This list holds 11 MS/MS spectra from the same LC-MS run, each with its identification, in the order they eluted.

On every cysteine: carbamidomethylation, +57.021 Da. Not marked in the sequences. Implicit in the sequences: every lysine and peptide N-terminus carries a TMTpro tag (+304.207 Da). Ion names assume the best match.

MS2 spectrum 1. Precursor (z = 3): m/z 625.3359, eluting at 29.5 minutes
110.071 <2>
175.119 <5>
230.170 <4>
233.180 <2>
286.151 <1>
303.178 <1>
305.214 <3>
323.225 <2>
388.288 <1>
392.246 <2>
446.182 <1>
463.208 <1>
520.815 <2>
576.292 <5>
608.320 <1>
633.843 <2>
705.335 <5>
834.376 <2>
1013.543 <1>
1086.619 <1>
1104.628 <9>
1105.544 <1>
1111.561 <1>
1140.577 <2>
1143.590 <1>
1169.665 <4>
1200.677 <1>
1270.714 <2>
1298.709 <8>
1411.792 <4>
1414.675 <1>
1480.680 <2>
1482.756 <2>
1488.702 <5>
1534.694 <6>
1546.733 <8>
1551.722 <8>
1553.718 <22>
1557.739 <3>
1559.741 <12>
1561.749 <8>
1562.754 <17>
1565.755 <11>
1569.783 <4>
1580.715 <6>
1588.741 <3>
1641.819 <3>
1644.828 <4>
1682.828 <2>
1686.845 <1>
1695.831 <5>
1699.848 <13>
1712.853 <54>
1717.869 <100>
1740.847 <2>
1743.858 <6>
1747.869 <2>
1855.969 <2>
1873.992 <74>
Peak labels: {"175.119": "y1", "303.178": "y2", "463.208": "y3", "576.292": "y4", "705.335": "y5", "834.376": "y6", "633.843": "y7++", "1482.756": "y9", "392.246": "b1", "608.320": "b3", "520.815": "b4++", "1169.665": "b5", "1298.709": "b6", "1411.792": "b7", "286.151": "y2-NH3", "446.182": "y3-NH3", "1270.714": "a6", "1873.992": "parent", "305.214": "whole tag"}
Candidate: SSEKEELCQR [90%]
Modifications: only the fixed ones | Explained intensity: 27% | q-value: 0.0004

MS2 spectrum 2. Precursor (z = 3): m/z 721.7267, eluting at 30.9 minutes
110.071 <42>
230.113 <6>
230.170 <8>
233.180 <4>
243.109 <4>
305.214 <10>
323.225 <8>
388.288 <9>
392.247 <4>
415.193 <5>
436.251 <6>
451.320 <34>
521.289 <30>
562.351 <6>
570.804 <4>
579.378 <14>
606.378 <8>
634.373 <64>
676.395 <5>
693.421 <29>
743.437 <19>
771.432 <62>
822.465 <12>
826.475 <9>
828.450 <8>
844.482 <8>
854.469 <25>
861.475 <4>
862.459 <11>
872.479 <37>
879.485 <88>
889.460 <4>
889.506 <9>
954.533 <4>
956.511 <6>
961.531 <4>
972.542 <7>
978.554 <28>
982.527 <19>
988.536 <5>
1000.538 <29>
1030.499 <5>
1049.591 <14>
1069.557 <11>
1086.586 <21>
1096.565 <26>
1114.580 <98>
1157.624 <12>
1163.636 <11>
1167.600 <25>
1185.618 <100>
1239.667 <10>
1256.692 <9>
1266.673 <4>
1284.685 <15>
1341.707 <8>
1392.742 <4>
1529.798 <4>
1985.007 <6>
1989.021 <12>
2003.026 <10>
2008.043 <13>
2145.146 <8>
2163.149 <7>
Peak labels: {"451.320": "y1", "579.378": "y2", "693.421": "y3", "822.465": "y4", "879.485": "y5", "978.554": "y6", "1049.591": "y7", "1163.636": "y8", "1392.742": "y10", "1529.798": "y11", "392.247": "b1", "521.289": "b2", "634.373": "b3", "771.432": "b4", "872.479": "b5", "1000.538": "b6", "1114.580": "b7", "1185.618": "b8", "1284.685": "b9", "1341.707": "b10", "562.351": "y2-NH3", "676.395": "y3-NH3", "861.475": "y5-H2O", "862.459": "y5-NH3", "961.531": "y6-NH3", "854.469": "b5-H2O", "982.527": "b6-H2O", "1096.565": "b7-H2O", "1167.600": "b8-H2O", "1266.673": "b9-H2O", "606.378": "a3", "743.437": "a4", "844.482": "a5", "972.542": "a6", "1086.586": "a7", "1157.624": "a8", "1256.692": "a9", "230.113": "TQ internal", "243.109": "QN internal", "415.193": "TQNA internal", "110.071": "imm(H)", "305.214": "whole tag"}
Candidate: SELHTQNAVGENQK [99%]
Modifications: only the fixed ones | Explained intensity: 85% | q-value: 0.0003 | From protein: Contactin associated protein 4 (Predicted) (Cntnap4, A6IZC7) | Species: Rattus norvegicus

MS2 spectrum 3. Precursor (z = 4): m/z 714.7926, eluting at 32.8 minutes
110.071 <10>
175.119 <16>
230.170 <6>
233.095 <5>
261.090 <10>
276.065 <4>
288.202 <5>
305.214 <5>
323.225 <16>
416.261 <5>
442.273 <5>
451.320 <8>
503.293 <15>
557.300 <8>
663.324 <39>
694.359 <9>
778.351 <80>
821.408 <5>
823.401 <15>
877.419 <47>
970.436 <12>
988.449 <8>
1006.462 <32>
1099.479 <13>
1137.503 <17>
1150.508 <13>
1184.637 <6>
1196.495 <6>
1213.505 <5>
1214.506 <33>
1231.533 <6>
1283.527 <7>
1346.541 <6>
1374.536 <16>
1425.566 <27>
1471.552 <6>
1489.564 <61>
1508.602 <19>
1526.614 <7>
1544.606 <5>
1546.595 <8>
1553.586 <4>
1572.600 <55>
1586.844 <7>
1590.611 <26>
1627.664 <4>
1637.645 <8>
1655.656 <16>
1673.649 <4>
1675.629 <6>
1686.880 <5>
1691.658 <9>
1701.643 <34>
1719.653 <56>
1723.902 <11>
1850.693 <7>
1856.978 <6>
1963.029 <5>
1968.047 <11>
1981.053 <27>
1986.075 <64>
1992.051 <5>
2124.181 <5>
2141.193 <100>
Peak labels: {"175.119": "y1", "288.202": "y2", "416.261": "y3", "503.293": "y4", "663.324": "y5", "778.351": "y6", "877.419": "y7", "1006.462": "y8", "1137.503": "y9", "442.273": "b1", "557.300": "b2", "694.359": "b3", "823.401": "b4", "970.436": "b5", "1099.479": "b6", "1214.506": "b7", "1374.536": "b8", "1489.564": "b9", "1590.611": "b10", "1719.653": "b11", "1850.693": "b12", "988.449": "y8-H2O", "1150.508": "b7-CH4SO", "1196.495": "b7-H2O", "1425.566": "b9-CH4SO", "1471.552": "b9-H2O", "1526.614": "b10-CH4SO", "1572.600": "b10-H2O", "1655.656": "b11-CH4SO", "1701.643": "b11-H2O", "1346.541": "a8", "1691.658": "a11", "233.095": "EM-CO internal", "261.090": "EM internal", "276.065": "DC internal", "110.071": "imm(H)", "305.214": "whole tag"}
Candidate: HDHEM[+15.9949]EDCDTEMEVDCSQLR [99%]
Modifications: oxidation on M5 | Explained intensity: 67% | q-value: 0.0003

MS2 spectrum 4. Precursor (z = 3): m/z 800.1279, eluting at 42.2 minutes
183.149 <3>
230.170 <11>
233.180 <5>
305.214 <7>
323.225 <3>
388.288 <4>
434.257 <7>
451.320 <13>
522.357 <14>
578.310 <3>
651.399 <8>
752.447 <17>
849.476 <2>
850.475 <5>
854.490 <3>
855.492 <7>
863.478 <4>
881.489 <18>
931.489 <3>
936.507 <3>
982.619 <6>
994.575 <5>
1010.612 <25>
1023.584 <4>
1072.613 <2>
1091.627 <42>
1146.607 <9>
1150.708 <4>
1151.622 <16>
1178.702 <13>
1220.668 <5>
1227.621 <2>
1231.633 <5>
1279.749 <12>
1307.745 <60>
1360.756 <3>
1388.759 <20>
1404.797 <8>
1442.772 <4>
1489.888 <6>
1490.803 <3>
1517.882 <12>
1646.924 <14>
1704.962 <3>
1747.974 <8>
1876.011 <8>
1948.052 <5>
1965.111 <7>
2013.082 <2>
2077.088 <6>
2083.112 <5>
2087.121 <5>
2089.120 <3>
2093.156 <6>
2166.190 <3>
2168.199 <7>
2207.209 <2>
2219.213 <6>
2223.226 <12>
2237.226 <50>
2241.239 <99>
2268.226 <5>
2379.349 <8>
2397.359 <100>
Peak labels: {"451.320": "y1", "522.357": "y2", "651.399": "y3", "752.447": "y4", "881.489": "y5", "994.575": "y6", "1091.627": "y7", "1220.668": "y8", "1388.759": "y10", "1965.111": "y13", "434.257": "b1", "578.310": "b3", "1010.612": "b4", "1178.702": "b6", "1307.745": "b7", "1404.797": "b8", "1517.882": "b9", "1646.924": "b10", "1747.974": "b11", "1948.052": "b13", "863.478": "y5-H2O", "982.619": "a4", "1150.708": "a6", "1279.749": "a7", "1489.888": "a9", "305.214": "whole tag"}
Candidate: EGSKPAEPIETEAK [99%]
Modifications: only the fixed ones | Explained intensity: 45% | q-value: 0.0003 | From protein: Protein TANC1 (Tanc1, Q6F6B3) | Species: Rattus norvegicus

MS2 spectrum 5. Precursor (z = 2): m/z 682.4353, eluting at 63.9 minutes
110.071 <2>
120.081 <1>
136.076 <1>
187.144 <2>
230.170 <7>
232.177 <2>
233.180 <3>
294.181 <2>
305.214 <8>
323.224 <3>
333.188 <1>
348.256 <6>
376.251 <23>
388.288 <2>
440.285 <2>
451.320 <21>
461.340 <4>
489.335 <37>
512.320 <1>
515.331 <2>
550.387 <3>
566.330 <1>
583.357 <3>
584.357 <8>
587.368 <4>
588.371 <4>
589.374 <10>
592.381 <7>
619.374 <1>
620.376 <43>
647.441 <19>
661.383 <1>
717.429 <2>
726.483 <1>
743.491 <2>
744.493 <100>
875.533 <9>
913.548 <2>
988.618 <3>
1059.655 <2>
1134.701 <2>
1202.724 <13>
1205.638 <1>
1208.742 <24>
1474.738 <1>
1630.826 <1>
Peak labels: {"451.320": "y1", "550.387": "y2", "647.441": "y3", "744.493": "y4", "875.533": "y5", "988.618": "y6", "376.251": "b1", "489.335": "b2", "620.376": "b3", "717.429": "b4", "913.548": "b6", "726.483": "y4-H2O", "348.256": "a1", "461.340": "a2", "592.381": "a3", "294.181": "PPV internal", "305.214": "whole tag"}
Candidate: ALMPPVK [99%]
Modifications: only the fixed ones | Explained intensity: 73% | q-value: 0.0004

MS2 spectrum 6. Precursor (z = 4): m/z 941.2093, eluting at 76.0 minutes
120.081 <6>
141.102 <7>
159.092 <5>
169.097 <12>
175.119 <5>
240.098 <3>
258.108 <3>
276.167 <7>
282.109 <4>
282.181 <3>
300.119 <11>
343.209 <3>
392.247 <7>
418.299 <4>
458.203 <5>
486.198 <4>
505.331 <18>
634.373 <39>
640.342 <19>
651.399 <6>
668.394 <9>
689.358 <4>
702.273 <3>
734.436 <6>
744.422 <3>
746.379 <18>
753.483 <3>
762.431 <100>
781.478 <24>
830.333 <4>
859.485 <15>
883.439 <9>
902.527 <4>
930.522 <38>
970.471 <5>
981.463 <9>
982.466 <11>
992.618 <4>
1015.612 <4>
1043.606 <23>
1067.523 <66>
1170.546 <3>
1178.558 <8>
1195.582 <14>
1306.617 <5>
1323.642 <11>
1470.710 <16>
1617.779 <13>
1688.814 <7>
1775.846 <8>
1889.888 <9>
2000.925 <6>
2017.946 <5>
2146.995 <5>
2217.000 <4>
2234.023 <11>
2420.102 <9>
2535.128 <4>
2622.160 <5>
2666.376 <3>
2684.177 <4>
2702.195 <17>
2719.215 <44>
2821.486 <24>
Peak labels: {"175.119": "y1", "276.167": "y2", "689.358": "y6", "746.379": "y7", "883.439": "y8", "970.471": "y9", "1067.523": "y10", "1195.582": "y11", "1323.642": "y12", "1470.710": "y13", "1617.779": "y14", "1688.814": "y15", "1775.846": "y16", "1889.888": "y17", "2017.946": "y18", "2146.995": "y19", "2234.023": "y20", "2420.102": "y21", "2535.128": "y22", "2622.160": "y23", "2719.215": "y24", "392.247": "b1", "505.331": "b2", "634.373": "b3", "762.431": "b4", "859.485": "b5", "930.522": "b6", "1043.606": "b7", "1178.558": "y11-NH3", "1306.617": "y12-NH3", "2000.925": "y18-NH3", "2217.000": "y20-NH3", "2702.195": "y24-NH3", "744.422": "b4-H2O", "734.436": "a4", "902.527": "a6", "1015.612": "a7", "141.102": "PA-CO internal", "169.097": "PA internal", "240.098": "EQ-H2O internal", "258.108": "EQ internal", "282.109": "PSD-H2O internal", "282.181": "PAL internal", "300.119": "PSD internal", "486.198": "PSDW internal", "702.273": "PSDWSE internal", "120.081": "imm(F)", "159.092": "imm(W)"}
Candidate: SIEQPALPSDWSEQNSAFFQQPSHGGNLETR [99%]
Modifications: only the fixed ones | Explained intensity: 82% | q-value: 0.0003 | From protein: Glutamate receptor-interacting protein 1 (Grip1, P97879) | Species: Rattus norvegicus

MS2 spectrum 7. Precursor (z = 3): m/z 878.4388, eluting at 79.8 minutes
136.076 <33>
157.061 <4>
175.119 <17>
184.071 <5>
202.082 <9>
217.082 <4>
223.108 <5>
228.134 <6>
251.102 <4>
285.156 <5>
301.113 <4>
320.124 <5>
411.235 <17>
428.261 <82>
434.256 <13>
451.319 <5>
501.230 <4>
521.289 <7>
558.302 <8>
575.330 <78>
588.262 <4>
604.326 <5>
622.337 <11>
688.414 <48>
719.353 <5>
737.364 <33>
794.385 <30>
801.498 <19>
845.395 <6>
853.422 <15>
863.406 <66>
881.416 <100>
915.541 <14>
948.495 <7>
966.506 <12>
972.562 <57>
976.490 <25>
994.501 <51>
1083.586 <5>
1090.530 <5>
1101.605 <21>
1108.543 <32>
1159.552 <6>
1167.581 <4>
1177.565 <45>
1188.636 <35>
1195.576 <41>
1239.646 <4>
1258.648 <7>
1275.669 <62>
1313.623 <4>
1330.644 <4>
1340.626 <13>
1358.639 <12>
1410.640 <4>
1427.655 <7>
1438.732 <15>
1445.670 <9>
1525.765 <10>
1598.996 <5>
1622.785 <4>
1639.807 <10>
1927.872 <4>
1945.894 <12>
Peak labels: {"175.119": "y1", "428.261": "y4", "575.330": "y5", "688.414": "y6", "801.498": "y7", "915.541": "y8", "972.562": "y9", "1101.605": "y10", "1188.636": "y11", "1275.669": "y12", "1438.732": "y13", "1525.765": "y14", "1639.807": "y15", "434.256": "b1", "521.289": "b2", "622.337": "b3", "737.364": "b4", "794.385": "b5", "881.416": "b6", "994.501": "b7", "1108.543": "b8", "1195.576": "b9", "1358.639": "b10", "1445.670": "b11", "1945.894": "b16", "411.235": "y4-NH3", "558.302": "y5-NH3", "1083.586": "y10-H2O", "1258.648": "y12-NH3", "1622.785": "y15-NH3", "604.326": "b3-H2O", "719.353": "b4-H2O", "863.406": "b6-H2O", "976.490": "b7-H2O", "1090.530": "b8-H2O", "1177.565": "b9-H2O", "1340.626": "b10-H2O", "1427.655": "b11-H2O", "1927.872": "b16-H2O", "853.422": "a6", "966.506": "a7", "1167.581": "a9", "1330.644": "a10", "184.071": "NS-H2O internal", "202.082": "NS internal", "217.082": "TD internal", "223.108": "SY-CO internal", "228.134": "IN internal", "251.102": "SY internal", "285.156": "GNL internal", "301.113": "EGN internal", "136.076": "imm(Y)"}
Candidate: ESTDGSINSYSSEGNLIFPGVR [99%]
Modifications: only the fixed ones | Explained intensity: 95% | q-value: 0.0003 | From protein: Regulating synaptic membrane exocytosis protein 1 (Rims1, Q9JIR4) | Species: Rattus norvegicus

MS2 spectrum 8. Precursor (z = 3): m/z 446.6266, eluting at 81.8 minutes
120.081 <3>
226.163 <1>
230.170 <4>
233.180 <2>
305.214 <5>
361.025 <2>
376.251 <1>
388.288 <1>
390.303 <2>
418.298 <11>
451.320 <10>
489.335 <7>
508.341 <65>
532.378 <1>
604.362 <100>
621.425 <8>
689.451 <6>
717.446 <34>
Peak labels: {"451.320": "y1", "226.163": "y1++", "508.341": "y2", "621.425": "y3", "418.298": "b1", "489.335": "b2", "604.362": "b3", "717.446": "b4", "390.303": "a1", "689.451": "a4", "305.214": "whole tag"}
Candidate: LADLLGK [99%]
Modifications: only the fixed ones | Explained intensity: 95% | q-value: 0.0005

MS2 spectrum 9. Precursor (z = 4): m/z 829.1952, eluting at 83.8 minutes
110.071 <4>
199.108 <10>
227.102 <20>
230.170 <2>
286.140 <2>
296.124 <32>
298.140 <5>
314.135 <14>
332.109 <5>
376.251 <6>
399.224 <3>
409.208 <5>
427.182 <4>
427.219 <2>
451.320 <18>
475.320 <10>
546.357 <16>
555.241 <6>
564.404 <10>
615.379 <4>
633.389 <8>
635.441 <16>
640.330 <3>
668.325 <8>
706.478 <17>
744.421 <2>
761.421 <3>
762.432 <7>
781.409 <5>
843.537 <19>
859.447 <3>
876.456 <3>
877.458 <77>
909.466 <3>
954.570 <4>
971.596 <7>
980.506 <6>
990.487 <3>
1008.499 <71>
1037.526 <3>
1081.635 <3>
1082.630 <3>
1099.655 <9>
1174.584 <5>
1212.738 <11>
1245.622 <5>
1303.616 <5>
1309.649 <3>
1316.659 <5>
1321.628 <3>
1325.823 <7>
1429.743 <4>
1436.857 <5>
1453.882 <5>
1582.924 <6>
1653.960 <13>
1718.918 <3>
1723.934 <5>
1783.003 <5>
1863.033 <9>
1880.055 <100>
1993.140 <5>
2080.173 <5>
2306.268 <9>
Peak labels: {"451.320": "y1", "564.404": "y2", "635.441": "y3", "706.478": "y4", "843.537": "y5", "971.596": "y6", "1099.655": "y7", "1212.738": "y8", "1325.823": "y9", "1453.882": "y10", "1582.924": "y11", "1653.960": "y12", "1783.003": "y13", "1880.055": "y14", "1993.140": "y15", "2080.173": "y16", "2306.268": "y18", "376.251": "b1", "475.320": "b2", "546.357": "b3", "633.389": "b4", "762.432": "b5", "877.458": "b6", "1008.499": "b7", "1321.628": "b10", "954.570": "y6-NH3", "1082.630": "y7-NH3", "1436.857": "y10-NH3", "1863.033": "y14-NH3", "615.379": "b4-H2O", "744.421": "b5-H2O", "859.447": "b6-H2O", "990.487": "b7-H2O", "1303.616": "b10-H2O", "980.506": "a7", "199.108": "PE-CO internal", "227.102": "PE internal", "296.124": "PES-H2O internal", "298.140": "PEA internal", "314.135": "PES internal", "332.109": "SED internal", "427.182": "PEAE internal", "427.219": "PESL internal", "555.241": "PEAEQ internal", "668.325": "PEAEQL internal", "110.071": "imm(H)"}
Candidate: AVASEDMPESLPEAEQLLQQHAAIK [99%]
Modifications: only the fixed ones | Explained intensity: 90% | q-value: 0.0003

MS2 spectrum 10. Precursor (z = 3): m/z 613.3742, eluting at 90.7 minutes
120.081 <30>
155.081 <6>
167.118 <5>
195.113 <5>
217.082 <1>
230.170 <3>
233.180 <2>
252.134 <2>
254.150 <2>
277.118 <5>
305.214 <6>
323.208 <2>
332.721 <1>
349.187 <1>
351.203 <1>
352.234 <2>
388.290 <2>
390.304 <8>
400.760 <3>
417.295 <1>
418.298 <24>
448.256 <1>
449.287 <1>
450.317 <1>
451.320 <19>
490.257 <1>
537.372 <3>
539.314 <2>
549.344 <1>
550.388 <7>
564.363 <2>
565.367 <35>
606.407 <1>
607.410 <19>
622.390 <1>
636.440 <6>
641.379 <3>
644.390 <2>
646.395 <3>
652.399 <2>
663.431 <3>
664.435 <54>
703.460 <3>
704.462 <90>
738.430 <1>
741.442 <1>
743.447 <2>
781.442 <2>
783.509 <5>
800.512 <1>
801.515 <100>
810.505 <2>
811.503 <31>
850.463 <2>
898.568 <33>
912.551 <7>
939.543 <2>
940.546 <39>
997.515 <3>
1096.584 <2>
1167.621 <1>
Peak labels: {"451.320": "y1", "550.388": "y2", "607.410": "y3", "704.462": "y4", "801.515": "y5", "898.568": "y6", "418.298": "b1", "565.367": "b2", "664.435": "b3", "811.503": "b4", "940.546": "b5", "390.304": "a1", "537.372": "a2", "636.440": "a3", "783.509": "a4", "912.551": "a5", "155.081": "PG internal", "167.118": "PP-CO internal", "195.113": "PP internal", "252.134": "PPG internal", "254.150": "PGV internal", "277.118": "FE internal", "349.187": "PPPG internal", "351.203": "PPGV internal", "448.256": "PPPGV internal", "120.081": "imm(F)", "305.214": "whole tag"}
Candidate: IFVFEPPPGVK [99%]
Modifications: only the fixed ones | Explained intensity: 89% | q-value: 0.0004 | From protein: Cytoplasmic dynein 1 heavy chain 1 (Dync1h1, P38650) | Species: Rattus norvegicus

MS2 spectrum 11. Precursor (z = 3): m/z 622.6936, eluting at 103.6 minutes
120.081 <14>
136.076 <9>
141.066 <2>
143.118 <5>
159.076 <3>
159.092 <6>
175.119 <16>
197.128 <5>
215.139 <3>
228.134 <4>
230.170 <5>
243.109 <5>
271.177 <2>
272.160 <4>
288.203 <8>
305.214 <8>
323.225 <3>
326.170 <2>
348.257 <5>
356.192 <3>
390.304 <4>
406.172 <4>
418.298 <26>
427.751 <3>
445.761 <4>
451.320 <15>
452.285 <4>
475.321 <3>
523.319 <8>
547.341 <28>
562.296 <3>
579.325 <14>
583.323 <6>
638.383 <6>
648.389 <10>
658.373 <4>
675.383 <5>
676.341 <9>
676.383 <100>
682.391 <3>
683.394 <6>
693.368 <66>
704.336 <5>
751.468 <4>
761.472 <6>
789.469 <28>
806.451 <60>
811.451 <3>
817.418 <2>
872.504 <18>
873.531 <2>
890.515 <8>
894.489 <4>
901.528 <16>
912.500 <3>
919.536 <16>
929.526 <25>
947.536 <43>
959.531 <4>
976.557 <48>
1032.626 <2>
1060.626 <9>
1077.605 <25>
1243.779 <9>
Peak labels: {"175.119": "y1", "288.203": "y2", "579.325": "y4", "693.368": "y5", "806.451": "y6", "919.536": "y7", "976.557": "y8", "1077.605": "y9", "418.298": "b1", "547.341": "b2", "676.383": "b3", "789.469": "b4", "890.515": "b5", "947.536": "b6", "1060.626": "b7", "271.177": "y2-NH3", "562.296": "y4-NH3", "676.341": "y5-NH3", "959.531": "y8-NH3", "658.373": "b3-H2O", "872.504": "b5-H2O", "929.526": "b6-H2O", "390.304": "a1", "648.389": "a3", "761.472": "a4", "1032.626": "a7", "141.066": "TG-H2O internal", "159.076": "TG internal", "197.128": "LT-H2O internal", "215.139": "LT internal", "228.134": "LN internal", "243.109": "NQ internal", "272.160": "LTG internal", "356.192": "LNQ internal", "406.172": "NQY internal", "136.076": "imm(Y)", "305.214": "whole tag"}
Candidate: IEELTGLLNQYLR [99%]
Modifications: only the fixed ones | Explained intensity: 80% | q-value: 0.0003

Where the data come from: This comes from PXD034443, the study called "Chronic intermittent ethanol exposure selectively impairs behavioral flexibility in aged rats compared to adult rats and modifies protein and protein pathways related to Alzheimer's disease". Sample from Rattus norvegicus. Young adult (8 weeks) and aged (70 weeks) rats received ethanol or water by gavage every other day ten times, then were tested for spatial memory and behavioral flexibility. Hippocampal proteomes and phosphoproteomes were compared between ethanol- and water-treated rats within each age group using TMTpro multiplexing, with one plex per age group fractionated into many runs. The proteins underwent trypsin digestion. Run on Q Exactive HF.